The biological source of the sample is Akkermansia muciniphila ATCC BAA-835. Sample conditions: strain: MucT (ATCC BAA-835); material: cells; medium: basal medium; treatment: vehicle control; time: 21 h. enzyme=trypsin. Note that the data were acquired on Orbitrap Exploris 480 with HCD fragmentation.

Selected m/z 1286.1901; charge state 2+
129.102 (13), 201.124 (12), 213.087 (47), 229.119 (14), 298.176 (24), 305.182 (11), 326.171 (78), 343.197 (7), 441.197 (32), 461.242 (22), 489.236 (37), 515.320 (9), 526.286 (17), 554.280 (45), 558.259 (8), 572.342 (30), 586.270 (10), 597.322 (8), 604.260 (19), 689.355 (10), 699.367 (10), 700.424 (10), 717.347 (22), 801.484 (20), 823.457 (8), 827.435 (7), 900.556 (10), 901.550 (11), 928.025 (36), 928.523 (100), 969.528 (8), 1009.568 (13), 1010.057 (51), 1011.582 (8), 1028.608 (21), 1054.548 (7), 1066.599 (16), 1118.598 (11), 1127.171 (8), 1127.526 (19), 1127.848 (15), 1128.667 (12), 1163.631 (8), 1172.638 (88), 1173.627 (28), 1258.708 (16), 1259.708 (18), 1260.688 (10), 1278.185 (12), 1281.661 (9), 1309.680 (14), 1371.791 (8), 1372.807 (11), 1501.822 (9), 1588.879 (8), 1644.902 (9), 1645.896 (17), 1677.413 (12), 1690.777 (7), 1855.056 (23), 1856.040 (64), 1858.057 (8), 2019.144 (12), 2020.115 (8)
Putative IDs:
#1 DIPDIYPIGSEIMVQVTKGPIGTK (99%)
Elemental formula: C116H191N27O36S
Theoretical neutral mass: 2570.3666 Da
Mass error: -0.4 ppm
Matched intensity: 46%
Bond coverage: 15 of 23
Taxon: Akkermansia muciniphila
Neutral mass: 2570.366 Da
Order not shown by the fragments: D1-I2, P7-I8, G9-E11, M13-V14, P20-I21, G22-K24
Peak assignments: {"326.171": "b3", "554.280": "b5", "489.236": "PDIY internal", "928.025": "y18++", "441.197": "b4", "572.342": "y6", "298.176": "a3", "1855.056": "y18", "717.347": "b6", "1028.608": "y10", "801.484": "y8", "1259.708": "y12 isotope", "526.286": "a5", "1645.896": "y16 isotope", "1258.708": "y12", "229.119": "b2", "129.102": "y1-H2O", "1009.568": "y19++", "201.124": "a2", "305.182": "y3", "700.424": "y7", "689.355": "a6", "900.556": "y9", "699.367": "PDIYPI internal", "515.320": "y5", "1644.902": "y16", "1011.582": "y10-NH3", "1163.631": "y22-NH3++", "1371.791": "y13", "597.322": "PIGSEI internal"}